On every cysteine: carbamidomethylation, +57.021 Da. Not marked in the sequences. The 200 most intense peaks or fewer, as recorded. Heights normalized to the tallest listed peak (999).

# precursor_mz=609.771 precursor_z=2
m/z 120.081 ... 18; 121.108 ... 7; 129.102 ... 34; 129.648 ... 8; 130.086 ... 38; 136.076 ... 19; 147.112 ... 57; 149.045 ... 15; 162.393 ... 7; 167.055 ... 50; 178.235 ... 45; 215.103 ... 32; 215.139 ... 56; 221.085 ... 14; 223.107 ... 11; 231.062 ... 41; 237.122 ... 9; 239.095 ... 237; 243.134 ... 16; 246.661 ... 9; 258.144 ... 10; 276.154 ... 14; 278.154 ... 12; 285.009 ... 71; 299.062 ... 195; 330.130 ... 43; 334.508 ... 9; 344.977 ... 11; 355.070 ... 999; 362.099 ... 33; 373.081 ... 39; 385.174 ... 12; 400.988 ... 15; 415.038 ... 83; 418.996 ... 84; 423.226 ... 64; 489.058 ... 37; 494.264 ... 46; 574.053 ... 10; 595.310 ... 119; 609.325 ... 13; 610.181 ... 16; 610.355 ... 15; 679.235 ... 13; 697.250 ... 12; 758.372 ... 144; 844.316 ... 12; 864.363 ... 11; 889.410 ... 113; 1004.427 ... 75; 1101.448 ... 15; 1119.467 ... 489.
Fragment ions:
immonium F: 120.081
y1-H2O: 129.102
y1-NH3: 130.086
immonium Y: 136.076
y1: 147.112
b2: 215.103
y2-H2O: 258.144
y2: 276.154
b3: 330.130
int N[Deamidated]DM: 362.099
y3: 423.226
y4: 494.264
y5: 595.310
y6: 758.372
y7: 889.410
y8: 1004.427
y9-H2O: 1101.448
y9: 1119.467
Peptide call: VN[Deamidated]DMYTAFEK, probability 0.99
Modifications: deamidation on N2; Calculated mass: 1217.5274 Da; Share of listed intensity explained: 38%; Source protein: Uncharacterized protein C05D11.1-like (LOC113501061, A0A7E5WAX2); Location: 977-986; Protein's organism: Trichoplusia ni; Order not shown by the fragments: none

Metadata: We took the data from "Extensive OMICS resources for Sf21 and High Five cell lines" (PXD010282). The study covers Spodoptera frugiperda and Trichoplusia ni. The sample: strain: High Five; material: cells; extract: tryptic peptides, high pH reversed-phase prefractionated; method: MaxQuant Andromeda peak list, HCD FTMS. Cleaved with trypsin. Note that fragments of known charge are reported as if singly charged.